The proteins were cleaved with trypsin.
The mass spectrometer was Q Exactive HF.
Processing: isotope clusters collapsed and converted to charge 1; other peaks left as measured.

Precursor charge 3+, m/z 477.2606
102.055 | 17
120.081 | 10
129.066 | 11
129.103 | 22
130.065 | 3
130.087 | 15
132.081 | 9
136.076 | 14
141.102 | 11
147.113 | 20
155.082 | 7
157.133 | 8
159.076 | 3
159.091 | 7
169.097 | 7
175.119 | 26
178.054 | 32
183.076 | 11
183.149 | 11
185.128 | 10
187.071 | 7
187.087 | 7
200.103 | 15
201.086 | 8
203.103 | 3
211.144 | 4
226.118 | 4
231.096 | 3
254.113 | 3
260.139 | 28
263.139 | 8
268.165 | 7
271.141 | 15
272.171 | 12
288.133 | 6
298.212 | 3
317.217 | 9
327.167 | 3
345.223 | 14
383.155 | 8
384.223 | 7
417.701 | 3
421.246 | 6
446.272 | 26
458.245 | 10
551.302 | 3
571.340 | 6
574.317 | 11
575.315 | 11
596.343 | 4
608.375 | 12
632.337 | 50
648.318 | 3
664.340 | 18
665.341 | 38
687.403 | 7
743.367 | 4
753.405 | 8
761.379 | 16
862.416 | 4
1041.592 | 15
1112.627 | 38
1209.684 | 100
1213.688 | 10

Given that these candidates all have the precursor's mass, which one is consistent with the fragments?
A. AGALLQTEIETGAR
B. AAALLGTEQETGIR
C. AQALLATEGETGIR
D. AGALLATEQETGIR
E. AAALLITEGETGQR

C, which is AQALLATEGETGIR.

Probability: 0.99
Assignments:
y6 632.337
y1 175.119
y4 446.272
imm. E 102.055
y7 761.379
b2 200.103
b3 271.141
y3 345.223
y5 575.315
b2-17 183.076
b4 384.223
y7-18 743.367
internal-ALL 298.212
b3-17 254.113